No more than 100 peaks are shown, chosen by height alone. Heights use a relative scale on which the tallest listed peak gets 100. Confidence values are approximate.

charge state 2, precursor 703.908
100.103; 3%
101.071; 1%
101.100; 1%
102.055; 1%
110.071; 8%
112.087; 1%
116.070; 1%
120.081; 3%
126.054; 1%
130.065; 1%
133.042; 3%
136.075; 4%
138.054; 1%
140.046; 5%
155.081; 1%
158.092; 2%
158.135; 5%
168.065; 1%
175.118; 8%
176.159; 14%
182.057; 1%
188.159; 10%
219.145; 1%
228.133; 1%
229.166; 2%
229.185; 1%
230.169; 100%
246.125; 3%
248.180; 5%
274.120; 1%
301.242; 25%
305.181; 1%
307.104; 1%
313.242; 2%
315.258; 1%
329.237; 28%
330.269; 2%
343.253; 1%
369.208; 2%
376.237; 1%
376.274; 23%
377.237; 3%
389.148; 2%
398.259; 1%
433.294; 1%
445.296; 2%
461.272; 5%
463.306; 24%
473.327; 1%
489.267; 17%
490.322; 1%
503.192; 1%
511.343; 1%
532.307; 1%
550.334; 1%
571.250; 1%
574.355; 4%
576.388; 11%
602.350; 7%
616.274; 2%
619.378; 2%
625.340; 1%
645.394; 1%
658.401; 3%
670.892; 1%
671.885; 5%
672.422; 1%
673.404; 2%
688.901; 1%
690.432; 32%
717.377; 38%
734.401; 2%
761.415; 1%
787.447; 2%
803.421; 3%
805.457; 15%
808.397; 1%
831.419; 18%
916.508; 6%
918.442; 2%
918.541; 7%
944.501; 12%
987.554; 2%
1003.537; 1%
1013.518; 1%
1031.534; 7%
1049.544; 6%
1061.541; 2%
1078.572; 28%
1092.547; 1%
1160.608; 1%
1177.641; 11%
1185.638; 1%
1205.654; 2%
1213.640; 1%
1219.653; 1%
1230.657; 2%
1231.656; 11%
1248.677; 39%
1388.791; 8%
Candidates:
* (tmt)-VC(cam)LDNLSK(tmt) [99%]
Modified residues: a TMT 6/10/11-plex tag on the N-terminus, carbamidomethylation on C2 and a TMT 6/10/11-plex tag on K8
Formula: C55[13C]8H109N13[15N]2O18S
Monoisotopic mass: 1405.8005 Da
Intensity explained: 67%
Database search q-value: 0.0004
Species: Nematostella vectensis
Measured neutral mass: 1405.801 Da
Residues whose order the peaks leave open: none
Fragment matches: 376.274 y1, 463.306 y2, 576.388 y3, 690.432 y4, 805.457 y5, 918.541 y6, 1078.572 y7, 329.237 b1, 489.267 b2, 602.350 b3, 717.377 b4, 831.419 b5, 944.501 b6, 1031.534 b7, 445.296 y2-18, 672.422 y4-18, 673.404 y4-17, 787.447 y5-18, 1061.541 y7-17, 1013.518 b7-18, 301.242 a1, 461.272 a2, 574.355 a3, 803.421 a5, 916.508 a6, 1003.537 a7, 228.133 internal-NL, 246.125 internal-C(cam)L-28, 274.120 internal-C(cam)L, 389.148 internal-C(cam)LD, 503.192 internal-C(cam)LDN, 133.042 C(cam) immonium, 230.169 tag ion

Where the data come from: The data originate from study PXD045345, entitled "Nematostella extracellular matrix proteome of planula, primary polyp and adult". The sample analysed here came from Nematostella vectensis. Recorded for this sample: material: decellularized mesoglea (extracellular matrix). The enzyme used for digestion was trypsin. Source instrument: Q Exactive.